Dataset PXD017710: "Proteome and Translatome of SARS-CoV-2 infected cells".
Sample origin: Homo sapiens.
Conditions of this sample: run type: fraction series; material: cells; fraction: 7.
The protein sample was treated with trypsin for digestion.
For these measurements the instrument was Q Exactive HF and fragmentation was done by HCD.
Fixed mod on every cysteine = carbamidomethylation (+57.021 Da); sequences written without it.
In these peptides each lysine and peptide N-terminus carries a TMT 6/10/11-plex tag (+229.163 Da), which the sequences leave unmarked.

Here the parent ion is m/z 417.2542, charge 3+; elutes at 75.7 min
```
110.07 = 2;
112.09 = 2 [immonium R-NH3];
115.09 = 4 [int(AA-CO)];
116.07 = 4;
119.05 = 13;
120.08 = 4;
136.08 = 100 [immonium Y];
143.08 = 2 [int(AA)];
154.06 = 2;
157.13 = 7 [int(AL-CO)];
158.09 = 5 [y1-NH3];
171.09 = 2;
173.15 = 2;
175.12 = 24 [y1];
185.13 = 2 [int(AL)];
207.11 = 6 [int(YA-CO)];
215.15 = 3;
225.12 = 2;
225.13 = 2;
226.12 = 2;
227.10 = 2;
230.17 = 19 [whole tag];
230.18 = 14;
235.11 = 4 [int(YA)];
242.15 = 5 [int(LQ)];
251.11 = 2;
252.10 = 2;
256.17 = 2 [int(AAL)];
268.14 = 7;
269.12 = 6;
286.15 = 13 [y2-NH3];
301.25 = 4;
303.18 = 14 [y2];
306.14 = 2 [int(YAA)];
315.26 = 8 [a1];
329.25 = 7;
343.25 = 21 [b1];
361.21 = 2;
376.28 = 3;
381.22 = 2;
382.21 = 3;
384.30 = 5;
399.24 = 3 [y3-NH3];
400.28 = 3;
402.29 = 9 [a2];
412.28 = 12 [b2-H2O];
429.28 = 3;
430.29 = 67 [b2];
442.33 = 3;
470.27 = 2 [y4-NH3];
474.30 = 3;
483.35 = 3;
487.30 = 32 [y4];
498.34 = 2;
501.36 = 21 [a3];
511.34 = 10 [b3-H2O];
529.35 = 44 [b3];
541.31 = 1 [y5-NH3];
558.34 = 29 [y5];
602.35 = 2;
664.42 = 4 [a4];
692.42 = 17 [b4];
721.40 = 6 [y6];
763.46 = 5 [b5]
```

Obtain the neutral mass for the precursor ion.
Multiplying (m/z − 1.00728) by 3 gives a neutral mass of 1248.741 Da.

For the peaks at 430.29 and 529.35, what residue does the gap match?
The gap equals 99.06 and corresponds to valine (V), which has a residue mass of 99.07.

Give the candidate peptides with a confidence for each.
#1 LSVYAALQR | 0.99